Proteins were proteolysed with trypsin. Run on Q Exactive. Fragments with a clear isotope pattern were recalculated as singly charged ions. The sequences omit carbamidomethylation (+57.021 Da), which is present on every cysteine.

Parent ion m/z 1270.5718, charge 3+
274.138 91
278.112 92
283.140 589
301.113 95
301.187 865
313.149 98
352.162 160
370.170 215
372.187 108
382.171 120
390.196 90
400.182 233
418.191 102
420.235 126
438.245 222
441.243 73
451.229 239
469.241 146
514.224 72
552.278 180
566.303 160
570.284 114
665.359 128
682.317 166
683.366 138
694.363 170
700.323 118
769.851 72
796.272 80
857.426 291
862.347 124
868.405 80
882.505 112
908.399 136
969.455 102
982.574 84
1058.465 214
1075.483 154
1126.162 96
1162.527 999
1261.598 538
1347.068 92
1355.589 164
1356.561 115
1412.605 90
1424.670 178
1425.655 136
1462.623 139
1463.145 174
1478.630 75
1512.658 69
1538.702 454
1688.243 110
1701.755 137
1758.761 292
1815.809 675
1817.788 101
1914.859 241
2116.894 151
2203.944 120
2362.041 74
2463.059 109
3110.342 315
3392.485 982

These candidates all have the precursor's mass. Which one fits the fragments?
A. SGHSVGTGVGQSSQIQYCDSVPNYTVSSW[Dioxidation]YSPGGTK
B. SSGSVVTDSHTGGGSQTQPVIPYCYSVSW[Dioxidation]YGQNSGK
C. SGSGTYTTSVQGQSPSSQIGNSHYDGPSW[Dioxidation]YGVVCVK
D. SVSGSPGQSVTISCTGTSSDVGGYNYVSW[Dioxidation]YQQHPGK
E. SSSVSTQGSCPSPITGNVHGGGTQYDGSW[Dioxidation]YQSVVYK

(D)

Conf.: strong
Fragment matches: y9 at 1162.527 | y31 at 3392.485 | y3 at 301.187 | y15 at 1815.809 | int. PGQ at 283.140 | y10 at 1261.598 | y12 at 1538.702 | y28 at 3110.342 | y14 at 1758.761 | y7 at 857.426 | y16 at 1914.859 | b5-H2O at 400.182 | y4 at 438.245 | int. SPGQ at 370.170 | y8-NH3 at 1058.465 | y11 at 1424.670 | y6 at 694.363 | b8-H2O at 682.317 | y24²⁺ at 1355.589 | y5 at 566.303 | y8 at 1075.483 | y18 at 2116.894 | int. PGQSV at 469.241 | y26²⁺ at 1462.623 | y13 at 1701.755 | y15²⁺ at 908.399 | y4-H2O at 420.235 | y19 at 2203.944 | b8 at 700.323 | int. PGQSVT at 570.284 | y31-NH3²⁺ at 1688.243 | y22 at 2463.059 | int. GQSV at 372.187 | b5 at 418.191 | b11-H2O at 969.455 | b4-H2O at 313.149 | int. YN at 278.112 | y24-NH3²⁺ at 1347.068 | b3 at 274.138 | a5 at 390.196 | b10-H2O at 868.405 | y21 at 2362.041 | y12²⁺ at 769.851